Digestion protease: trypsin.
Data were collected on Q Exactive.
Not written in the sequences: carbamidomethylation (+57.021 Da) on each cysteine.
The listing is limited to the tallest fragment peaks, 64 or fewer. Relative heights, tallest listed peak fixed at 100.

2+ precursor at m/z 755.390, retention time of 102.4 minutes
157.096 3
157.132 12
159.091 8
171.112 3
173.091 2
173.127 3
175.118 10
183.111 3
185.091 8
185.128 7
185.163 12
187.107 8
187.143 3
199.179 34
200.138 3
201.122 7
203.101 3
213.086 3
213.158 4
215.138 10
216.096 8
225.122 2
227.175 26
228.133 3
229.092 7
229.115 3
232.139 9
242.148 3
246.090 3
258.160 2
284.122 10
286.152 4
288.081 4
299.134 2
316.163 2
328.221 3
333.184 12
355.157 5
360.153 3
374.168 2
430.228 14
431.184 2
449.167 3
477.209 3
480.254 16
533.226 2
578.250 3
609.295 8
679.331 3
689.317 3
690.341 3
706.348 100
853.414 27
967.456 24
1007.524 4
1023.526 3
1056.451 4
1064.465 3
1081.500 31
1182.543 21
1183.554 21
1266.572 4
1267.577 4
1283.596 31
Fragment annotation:
175.118 → y1 +R
232.139 → y2 +G
333.184 → y3 +T
480.254 → y4 +F
609.295 → y5 +E
706.348 → y6 +P
853.414 → y7 +F
967.456 → y8 +N
1081.500 → y9 +N
1182.543 → y10 +T
1283.596 → y11 +T
227.175 → b2 +LL
328.221 → b3 +T
316.163 → y3-17
689.317 → y6-17
1064.465 → y9-17
1266.572 → y11-17
199.179 → a2
185.091 → int(TT-18)
187.143 → int(LT-28)
203.101 → int(TT)
215.138 → int(LT)
216.096 → int(TN)
229.092 → int(NN)
374.168 → int(FPE)
430.228 → int(LTTN)
431.184 → int(TTNN)
477.209 → int(TNNF)
1183.554 → y10 iso1
1267.577 → y11-17 iso1
Top hit: LLTTNNFPEFTGR
Estimated confidence: confident
PTMs: none; Elemental formula: C68H104N18O21; Theoretical neutral mass: 1508.7623 Da; Cleavages seen: 11 of 12; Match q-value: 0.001